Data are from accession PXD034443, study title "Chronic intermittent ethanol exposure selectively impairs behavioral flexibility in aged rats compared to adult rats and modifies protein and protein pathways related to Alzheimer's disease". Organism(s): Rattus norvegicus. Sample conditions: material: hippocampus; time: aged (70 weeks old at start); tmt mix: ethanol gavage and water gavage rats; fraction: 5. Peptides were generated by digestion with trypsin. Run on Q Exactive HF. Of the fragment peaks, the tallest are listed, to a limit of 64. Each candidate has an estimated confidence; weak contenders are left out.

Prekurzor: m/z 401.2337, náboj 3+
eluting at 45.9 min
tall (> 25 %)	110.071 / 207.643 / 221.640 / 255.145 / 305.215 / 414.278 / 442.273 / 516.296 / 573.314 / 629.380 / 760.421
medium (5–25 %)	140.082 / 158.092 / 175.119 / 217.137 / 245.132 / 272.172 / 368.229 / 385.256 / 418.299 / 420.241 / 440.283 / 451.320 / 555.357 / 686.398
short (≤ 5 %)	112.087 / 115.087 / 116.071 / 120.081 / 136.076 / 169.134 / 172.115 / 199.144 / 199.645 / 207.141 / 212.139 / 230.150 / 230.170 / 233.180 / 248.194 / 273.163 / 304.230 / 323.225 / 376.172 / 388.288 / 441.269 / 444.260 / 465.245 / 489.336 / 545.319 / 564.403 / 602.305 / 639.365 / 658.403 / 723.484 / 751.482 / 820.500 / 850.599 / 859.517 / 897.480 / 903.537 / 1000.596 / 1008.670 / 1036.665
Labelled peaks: y(1) = 175.12 | y(2) = 272.17 | y(3) = 385.26 | y(4) = 516.30 | y(5) = 629.38 | y(6) = 760.42 | b(1) = 442.27 | b(1)^2 = 221.64 | b(2) = 573.31 | b(3) = 686.40 | y(1)-NH3 = 158.09 | y(2)-NH3 = 255.15 | y(3)-NH3 = 368.23 | a(1) = 414.28 | a(2) = 545.32 | a(3) = 658.40 | ML-CO internal = 217.14 | ML internal = 245.13 | MLM internal = 376.17 | Imm-H = 110.07 | Imm-R-NH3 = 112.09 | intact tag = 305.22
Matches:
1. [+304.2071]-HMLMLPR	99%
Theoretical neutral mass: 1200.6796 Da; Precursor error: -0.3 ppm; Share of listed intensity explained: 74%; Backbone bonds with an ion: 6 of 6; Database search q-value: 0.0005; Neutral mass: 1200.679 Da; Residues the ladder does not order: none